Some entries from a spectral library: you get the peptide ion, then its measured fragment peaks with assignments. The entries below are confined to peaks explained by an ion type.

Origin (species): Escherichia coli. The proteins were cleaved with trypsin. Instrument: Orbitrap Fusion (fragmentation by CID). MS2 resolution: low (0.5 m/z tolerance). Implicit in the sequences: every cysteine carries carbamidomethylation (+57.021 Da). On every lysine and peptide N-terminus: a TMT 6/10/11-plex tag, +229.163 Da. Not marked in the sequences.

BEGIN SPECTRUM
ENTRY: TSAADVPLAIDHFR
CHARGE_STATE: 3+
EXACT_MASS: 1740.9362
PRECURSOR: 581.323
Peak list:
230.2   122 = y(3)++
436.2   177 = y(7)++ or b(7)++
484.7   844 = y(8)++
528.5   123 = b(9)++
534.4   641 = y(9)++
574.3   343 = y(4)
675.3   934 = b(5)
676.4   292 = b(5) isotope
687.2   274 = y(5)
710.9   131 = b(12)++
758.3   325 = y(6)
759.3   122 = y(6) isotope
774.3   1000 = b(6)
871.5   174 = y(7) or b(7)
968.5   364 = y(8)
969.5   112 = y(8) isotope
END SPECTRUM
Estimated confidence: firm, 99%

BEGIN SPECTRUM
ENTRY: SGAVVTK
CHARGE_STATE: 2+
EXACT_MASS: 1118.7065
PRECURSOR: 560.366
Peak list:
317.2   72 = b(1)
374.1   54 = b(2)
376.2   1000 = y(1)
377.2   64 = y(1) isotope
445.2   135 = b(3)
477.3   240 = y(2)
516.3   92 = a(4)
544.3   460 = b(4)
545.2   129 = b(4) isotope
551.5   936 = precursor-H2O++
576.4   214 = y(3)
643.3   236 = b(5)
716.4   58 = a(6)
744.4   334 = b(6)
745.4   114 = b(6) isotope
803.5   217 = y(6)
END SPECTRUM
Estimated confidence: firm, 99%